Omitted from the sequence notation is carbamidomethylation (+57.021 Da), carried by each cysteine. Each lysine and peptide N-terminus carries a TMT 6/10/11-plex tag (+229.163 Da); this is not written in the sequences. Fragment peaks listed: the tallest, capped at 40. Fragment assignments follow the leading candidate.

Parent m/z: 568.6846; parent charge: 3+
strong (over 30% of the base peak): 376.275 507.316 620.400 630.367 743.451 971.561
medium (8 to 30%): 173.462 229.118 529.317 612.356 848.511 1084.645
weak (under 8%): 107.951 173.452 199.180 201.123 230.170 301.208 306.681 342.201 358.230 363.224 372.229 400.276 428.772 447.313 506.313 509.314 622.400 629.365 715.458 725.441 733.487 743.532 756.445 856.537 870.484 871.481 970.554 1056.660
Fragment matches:
mz,ion
376.275,y1
507.316,y2
620.400,y3
733.487,y4
848.511,y5
301.208,b1
400.276,b2
529.317,b3
630.367,b4
743.451,b5
856.537,b6
971.561,b7
1084.645,b8
1056.660,y7-H2O
612.356,b4-H2O
725.441,b5-H2O
715.458,a5
201.123,int VE-CO
229.118,int VE
342.201,int LLD
230.170,intact tag
Interpretation: AVETLLDLIMK
Match confidence: near certain, 99%
Alternative assignments: none
Mods: only the fixed ones
Molecular formula: C72[13C]8H140N14[15N]2O21S
Source protein: Ras-related protein Rab-27B (RAB27B, O00194)
Residues: 173-183
Residues whose order the peaks leave open: none

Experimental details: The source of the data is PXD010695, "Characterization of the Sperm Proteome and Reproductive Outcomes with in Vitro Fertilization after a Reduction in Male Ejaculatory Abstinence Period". Sample: Homo sapiens. Conditions of this sample: material: sperm from semen; clinical group: normal. Enzyme used for proteolysis: trypsin. Instrument used: Orbitrap Fusion. Fragmentation used: HCD.